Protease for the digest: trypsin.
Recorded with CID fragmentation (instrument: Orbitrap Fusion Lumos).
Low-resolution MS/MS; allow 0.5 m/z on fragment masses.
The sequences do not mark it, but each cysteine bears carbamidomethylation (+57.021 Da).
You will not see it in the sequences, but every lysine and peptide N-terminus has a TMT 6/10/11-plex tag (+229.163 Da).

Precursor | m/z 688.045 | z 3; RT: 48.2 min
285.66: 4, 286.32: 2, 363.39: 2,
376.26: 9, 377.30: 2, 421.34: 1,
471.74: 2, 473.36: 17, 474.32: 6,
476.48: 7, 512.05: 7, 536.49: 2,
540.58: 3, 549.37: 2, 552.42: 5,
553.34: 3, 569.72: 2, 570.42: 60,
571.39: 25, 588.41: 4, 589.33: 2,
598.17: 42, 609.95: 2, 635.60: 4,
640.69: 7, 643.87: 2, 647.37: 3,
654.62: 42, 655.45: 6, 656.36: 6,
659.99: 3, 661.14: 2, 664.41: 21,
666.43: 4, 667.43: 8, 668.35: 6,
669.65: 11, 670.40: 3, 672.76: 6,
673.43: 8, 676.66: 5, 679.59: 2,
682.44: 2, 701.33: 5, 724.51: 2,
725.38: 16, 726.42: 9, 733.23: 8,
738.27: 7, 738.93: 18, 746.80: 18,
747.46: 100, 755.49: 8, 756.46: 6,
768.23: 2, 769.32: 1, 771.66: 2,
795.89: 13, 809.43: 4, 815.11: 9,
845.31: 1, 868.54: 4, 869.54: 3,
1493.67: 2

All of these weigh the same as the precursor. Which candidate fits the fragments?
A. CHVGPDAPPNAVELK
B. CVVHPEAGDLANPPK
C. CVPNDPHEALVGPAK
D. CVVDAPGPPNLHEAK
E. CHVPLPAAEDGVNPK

Best fit: B

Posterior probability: 99%
Assigned peaks:
376.26,y1
377.30,y1 iso1
473.36,y2
474.32,y2 iso1
476.48,b6^2
540.58,b8^2
552.42,y3-H2O
570.42,y3
571.39,y3 iso1
588.41,b3
598.17,b9^2
654.62,b10^2
666.43,y4-H2O
667.43,y4-NH3
669.65,y11^2
725.38,b4
726.42,b4 iso1
746.80,b12^2
755.49,y5
795.89,b13^2
868.54,y6